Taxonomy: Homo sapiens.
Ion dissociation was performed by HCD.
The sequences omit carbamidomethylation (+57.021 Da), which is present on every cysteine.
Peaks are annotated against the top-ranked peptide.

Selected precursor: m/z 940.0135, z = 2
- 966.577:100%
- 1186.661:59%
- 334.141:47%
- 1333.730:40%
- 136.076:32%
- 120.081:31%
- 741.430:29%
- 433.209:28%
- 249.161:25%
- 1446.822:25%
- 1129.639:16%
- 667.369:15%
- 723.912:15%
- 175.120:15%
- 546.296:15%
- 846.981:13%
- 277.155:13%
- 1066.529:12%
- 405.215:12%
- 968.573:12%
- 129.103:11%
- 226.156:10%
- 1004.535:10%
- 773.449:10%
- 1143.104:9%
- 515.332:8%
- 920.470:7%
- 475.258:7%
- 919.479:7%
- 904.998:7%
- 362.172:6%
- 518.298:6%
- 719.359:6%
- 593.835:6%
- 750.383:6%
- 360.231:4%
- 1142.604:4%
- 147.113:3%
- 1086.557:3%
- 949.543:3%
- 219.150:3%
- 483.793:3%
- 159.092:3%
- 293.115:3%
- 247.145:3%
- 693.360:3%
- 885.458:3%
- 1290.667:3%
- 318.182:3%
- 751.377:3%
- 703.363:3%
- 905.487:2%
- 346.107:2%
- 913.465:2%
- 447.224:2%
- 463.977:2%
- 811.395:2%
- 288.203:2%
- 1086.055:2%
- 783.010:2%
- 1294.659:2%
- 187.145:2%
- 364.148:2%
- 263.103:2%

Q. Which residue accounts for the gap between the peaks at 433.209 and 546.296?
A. The step is 113.087; leucine or isoleucine (L/I) has residue mass 113.084 and matches it.

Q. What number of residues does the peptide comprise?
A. Residue count: 16.

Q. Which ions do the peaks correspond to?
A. 120.08 -> immonium F, 136.08 -> immonium Y, 175.12 -> y1+, 219.15 -> int. FV-CO, 226.16 -> int. PK, 247.15 -> int. FV, 263.10 -> int. DF, 288.20 -> y2+, 318.18 -> int. LFG, 334.14 -> b3+, 360.23 -> int. FVL, 362.17 -> int. DFV, 405.22 -> a4+, 433.21 -> b4+, 475.26 -> int. DFVL, 483.79 -> y8++, 515.33 -> y4+, 518.30 -> a5+, 546.30 -> b5+, 593.84 -> y10++, 667.37 -> y11++, 693.36 -> b6+, 723.91 -> y12++, 741.43 -> y6+, 750.38 -> b7+, 773.45 -> y13++, 846.98 -> y14++, 949.54 -> y8-NH3+, 966.58 -> y8+, 1129.64 -> y9+, 1186.66 -> y10+, 1333.73 -> y11+, 1446.82 -> y12+

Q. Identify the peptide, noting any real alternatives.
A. ADFVLFGYPKPENLLR (prob. 99%)